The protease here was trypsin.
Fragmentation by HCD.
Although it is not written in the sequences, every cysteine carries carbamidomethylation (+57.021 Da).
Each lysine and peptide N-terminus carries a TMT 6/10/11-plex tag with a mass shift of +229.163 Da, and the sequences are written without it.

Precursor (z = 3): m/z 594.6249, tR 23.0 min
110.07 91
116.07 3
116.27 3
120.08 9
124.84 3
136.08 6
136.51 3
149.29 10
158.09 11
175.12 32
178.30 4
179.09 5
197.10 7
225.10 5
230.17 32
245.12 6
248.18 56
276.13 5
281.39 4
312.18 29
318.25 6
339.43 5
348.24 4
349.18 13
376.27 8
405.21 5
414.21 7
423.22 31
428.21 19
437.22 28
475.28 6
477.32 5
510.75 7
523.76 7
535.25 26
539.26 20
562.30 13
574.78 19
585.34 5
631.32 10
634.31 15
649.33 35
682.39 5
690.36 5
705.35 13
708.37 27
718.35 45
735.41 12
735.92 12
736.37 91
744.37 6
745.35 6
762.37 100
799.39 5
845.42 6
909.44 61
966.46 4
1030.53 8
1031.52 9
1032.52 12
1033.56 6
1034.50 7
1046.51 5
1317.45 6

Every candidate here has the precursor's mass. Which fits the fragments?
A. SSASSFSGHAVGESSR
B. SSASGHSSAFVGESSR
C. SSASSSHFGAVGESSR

SSASSSHFGAVGESSR (C). A count of matched b and y ions gives 10 for A, 7 for B and 17 for C.

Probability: 0.99
Interpreted peaks: imm H at 110.07; imm F at 120.08; y1-NH3 at 158.09; y1 at 175.12; internal SH-CO at 197.10; internal SH at 225.10; cleaved tag at 230.17; y2-NH3 at 245.12; internal FGA at 276.13; y3 at 349.18; b7-H2O 2+ at 428.21; b7 2+ at 437.22; b3 at 475.28; b8 2+ at 510.75; y10 2+ at 523.76; y5 at 535.25; b9 2+ at 539.26; b4 at 562.30; b10 2+ at 574.78; b5-H2O at 631.32; y6 at 634.31; b5 at 649.33; y7 at 705.35; a6 at 708.37; b6-H2O at 718.35; b6 at 736.37; y8-H2O at 744.37; y8-NH3 at 745.35; y8 at 762.37; y9 at 909.44; y10 at 1046.51